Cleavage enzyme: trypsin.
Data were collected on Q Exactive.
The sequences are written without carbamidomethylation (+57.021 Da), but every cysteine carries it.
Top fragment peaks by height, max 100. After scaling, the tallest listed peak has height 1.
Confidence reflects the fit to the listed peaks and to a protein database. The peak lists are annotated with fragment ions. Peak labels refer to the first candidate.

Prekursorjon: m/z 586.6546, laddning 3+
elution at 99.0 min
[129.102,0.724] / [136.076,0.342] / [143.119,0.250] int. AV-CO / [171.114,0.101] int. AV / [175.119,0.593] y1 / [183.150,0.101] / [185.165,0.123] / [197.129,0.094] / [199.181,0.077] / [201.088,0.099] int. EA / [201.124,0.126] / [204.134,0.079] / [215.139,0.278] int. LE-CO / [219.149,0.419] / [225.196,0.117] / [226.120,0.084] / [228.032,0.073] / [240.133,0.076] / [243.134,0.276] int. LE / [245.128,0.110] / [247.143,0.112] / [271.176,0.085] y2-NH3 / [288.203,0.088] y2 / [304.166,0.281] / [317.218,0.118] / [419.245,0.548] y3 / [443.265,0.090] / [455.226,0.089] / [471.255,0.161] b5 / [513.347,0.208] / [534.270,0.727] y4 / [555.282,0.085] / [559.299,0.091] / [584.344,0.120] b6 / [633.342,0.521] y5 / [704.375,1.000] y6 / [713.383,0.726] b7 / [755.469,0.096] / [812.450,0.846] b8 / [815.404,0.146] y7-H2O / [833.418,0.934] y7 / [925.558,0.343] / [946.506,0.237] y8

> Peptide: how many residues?
It contains 16 residues.

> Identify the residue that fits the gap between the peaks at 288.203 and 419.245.
The gap comes to 131.042. The residue that fits is methionine (M), residue mass 131.040.

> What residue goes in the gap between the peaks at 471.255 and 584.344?
A gap of 113.089 fits leucine or isoleucine (L/I), residue mass 113.084.

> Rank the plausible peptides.
KVGN[+0.9840]ALEVIEAVDMLR
Probability: 0.95
Next best: none in contention

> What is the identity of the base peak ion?
Peak at m/z 704.375, assigned y6: the last 6 residues (AVDMLR), charge 1+.

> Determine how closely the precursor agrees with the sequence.
Expected m/z 586.6537; deviation +1.5 ppm.